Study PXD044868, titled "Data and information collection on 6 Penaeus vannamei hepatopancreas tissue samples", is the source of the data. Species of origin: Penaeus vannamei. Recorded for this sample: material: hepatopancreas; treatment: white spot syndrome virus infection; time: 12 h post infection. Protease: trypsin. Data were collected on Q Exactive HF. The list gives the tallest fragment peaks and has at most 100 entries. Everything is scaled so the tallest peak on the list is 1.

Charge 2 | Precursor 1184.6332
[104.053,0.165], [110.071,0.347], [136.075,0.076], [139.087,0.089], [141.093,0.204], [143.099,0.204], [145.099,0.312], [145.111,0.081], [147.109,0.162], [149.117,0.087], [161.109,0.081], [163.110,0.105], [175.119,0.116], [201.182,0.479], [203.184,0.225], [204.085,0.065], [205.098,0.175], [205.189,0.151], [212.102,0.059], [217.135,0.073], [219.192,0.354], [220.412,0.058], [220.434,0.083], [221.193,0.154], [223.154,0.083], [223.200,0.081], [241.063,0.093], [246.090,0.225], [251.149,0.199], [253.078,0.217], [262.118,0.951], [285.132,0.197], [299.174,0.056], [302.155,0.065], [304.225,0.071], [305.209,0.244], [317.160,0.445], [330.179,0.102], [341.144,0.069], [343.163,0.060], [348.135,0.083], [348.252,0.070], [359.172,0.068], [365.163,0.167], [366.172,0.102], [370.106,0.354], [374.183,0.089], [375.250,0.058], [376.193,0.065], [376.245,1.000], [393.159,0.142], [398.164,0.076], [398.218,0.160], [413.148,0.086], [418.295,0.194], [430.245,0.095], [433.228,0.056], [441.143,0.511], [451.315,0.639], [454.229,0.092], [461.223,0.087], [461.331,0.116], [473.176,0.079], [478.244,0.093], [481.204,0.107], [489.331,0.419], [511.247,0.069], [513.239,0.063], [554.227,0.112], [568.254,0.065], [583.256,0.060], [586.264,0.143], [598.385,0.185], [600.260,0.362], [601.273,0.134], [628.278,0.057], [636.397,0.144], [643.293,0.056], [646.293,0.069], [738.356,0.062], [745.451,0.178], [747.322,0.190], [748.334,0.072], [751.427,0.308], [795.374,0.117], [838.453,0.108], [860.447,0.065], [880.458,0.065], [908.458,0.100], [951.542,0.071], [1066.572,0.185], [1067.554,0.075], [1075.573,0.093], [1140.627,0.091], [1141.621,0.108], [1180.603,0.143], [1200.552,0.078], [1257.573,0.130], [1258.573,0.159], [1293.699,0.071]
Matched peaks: 451.315: y1 +K(itraq8), 598.385: y2 +F, 745.451: y3 +F, 1075.573: y6 +NTD, 376.245: b1 +(itraq8)-A, 489.331: b2 +I, 636.397: b3 +F, 751.427: b4 +D, 838.453: b5 +S, 951.542: b6 +L, 1066.572: b7 +D, 1180.603: b8 +N, 1293.699: b9 +L, 348.252: a1, 461.331: a2, 305.209: cleaved tag
Potential peptides:
  (itraq8)-AIFDSLDNLNTDFFK(itraq8), probability 99%
Modified residues: an iTRAQ 8-plex tag on the N-terminus and an iTRAQ 8-plex tag on K15
Precursor mass error: -2.3 ppm
Bond coverage: 12 of 14
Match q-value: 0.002
Order taken from the database: N10-D12